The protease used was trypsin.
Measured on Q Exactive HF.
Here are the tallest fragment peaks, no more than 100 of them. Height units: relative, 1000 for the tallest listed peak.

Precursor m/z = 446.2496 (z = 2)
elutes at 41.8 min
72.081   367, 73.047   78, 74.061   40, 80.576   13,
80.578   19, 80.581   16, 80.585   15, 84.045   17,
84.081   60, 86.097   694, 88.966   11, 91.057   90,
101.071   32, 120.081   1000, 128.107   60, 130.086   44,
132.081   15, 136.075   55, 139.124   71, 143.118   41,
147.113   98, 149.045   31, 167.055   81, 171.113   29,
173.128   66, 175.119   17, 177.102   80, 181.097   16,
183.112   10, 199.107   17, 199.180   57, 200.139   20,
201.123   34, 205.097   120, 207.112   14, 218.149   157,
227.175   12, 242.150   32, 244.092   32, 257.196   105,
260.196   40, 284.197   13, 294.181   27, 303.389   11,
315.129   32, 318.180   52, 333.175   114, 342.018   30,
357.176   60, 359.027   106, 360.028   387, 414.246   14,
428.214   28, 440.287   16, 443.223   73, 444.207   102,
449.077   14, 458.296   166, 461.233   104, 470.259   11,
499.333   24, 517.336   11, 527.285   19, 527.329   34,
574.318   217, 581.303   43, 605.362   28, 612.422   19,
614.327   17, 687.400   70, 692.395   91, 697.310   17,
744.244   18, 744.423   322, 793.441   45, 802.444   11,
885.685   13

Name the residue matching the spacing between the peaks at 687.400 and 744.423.
They sit 57.023 apart, and that matches glycine (G) (residue mass 57.021).

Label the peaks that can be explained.
84.045: imm(Q-NH3)
84.081: imm(K-NH3)
86.097: imm(L/I)
101.071: imm(Q)
120.081: imm(F)
130.086: y1-NH3
143.118: GL-CO internal
147.113: y1
171.113: GL internal
177.102: a2
199.180: LI-CO internal
200.139: y2-H2O
201.123: y2-NH3
205.097: b2
218.149: y2
227.175: LI internal
242.150: IQ internal
244.092: QD internal
284.197: GLI internal
315.129: QDA internal
318.180: b3
333.175: y3
357.176: IQD internal
428.214: IQDA internal
443.223: y4-H2O
444.207: y4-NH3
461.233: y4
470.259: LIQD internal
574.318: y5
687.400: y6
744.423: y7

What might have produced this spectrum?
FGLIQDAK, probability 99%
Apparently also in the isolation window: VTSFPTLK/2 at m/z 446.76, with y2 260.196, y4 458.296, y5 605.362, y6 692.395, y7 793.441